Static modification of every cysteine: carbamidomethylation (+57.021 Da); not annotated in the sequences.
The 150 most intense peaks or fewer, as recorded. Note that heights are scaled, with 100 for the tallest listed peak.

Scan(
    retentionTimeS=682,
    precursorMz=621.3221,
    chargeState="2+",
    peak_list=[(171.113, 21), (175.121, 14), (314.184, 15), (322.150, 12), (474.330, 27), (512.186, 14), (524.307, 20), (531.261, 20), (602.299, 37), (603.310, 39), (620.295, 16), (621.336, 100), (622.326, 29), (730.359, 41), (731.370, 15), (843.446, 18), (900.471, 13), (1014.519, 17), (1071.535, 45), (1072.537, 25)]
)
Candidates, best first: {"VAGGGGLQAQNNR": "very strong, 99%"}
Modified residues: none | Formula: C49H84N20O18 | Theoretical neutral mass: 1240.6272 Da | Mass error: +1.9 ppm | Intensity explained: 47%
Labelled peaks: b2+ = 171.11, y1+ = 175.12, y4+ = 531.26, y5+ = 602.30, y6+ = 730.36, y7+ = 843.45, y8+ = 900.47, y10+ = 1014.52, y11+ = 1071.54, y11+ M+1 = 1072.54

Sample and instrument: The specimen is from Nicotiana benthamiana. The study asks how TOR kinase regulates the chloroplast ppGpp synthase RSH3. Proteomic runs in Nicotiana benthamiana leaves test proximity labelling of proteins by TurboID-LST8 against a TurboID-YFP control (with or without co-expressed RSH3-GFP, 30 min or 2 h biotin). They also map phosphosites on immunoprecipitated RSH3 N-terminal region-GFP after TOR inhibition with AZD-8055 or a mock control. The protease here was trypsin. MS2 spectra: HCD, acquired on Q Exactive.